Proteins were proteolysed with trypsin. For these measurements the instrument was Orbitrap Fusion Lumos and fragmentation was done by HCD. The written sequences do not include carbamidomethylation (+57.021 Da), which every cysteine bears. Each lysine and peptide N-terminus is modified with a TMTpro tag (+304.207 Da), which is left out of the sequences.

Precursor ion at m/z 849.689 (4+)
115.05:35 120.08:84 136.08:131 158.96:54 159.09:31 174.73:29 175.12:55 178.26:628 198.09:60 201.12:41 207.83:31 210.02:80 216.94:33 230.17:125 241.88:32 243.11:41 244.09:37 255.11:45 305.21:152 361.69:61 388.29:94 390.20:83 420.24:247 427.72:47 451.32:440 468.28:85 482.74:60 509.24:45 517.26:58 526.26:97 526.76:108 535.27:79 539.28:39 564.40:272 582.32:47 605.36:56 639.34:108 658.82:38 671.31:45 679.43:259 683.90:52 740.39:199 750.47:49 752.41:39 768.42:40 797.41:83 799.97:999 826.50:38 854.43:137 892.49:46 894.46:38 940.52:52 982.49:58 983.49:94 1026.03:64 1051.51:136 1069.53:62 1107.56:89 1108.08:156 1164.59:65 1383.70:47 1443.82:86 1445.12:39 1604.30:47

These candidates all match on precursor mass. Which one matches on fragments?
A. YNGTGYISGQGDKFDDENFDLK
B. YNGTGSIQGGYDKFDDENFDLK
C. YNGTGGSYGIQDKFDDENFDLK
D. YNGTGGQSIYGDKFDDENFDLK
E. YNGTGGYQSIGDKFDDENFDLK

Which one? D, YNGTGGQSIYGDKFDDENFDLK.

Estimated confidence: 0.99
Interpreted peaks: imm(F) 120.08, imm(Y) 136.08, int GGQ 243.11, tag ion 305.21, y1 451.32, b1 468.28, y2 564.40, b2 582.32, int GDK 605.36, b3 639.34, y3 679.43, b4 740.39, int YGDK 768.42, b5 797.41, y4 826.50, b6 854.43, b7 982.49, y12²⁺ 1026.03, b8-H2O 1051.51, b8 1069.53, y13²⁺ 1107.56, b9-H2O 1164.59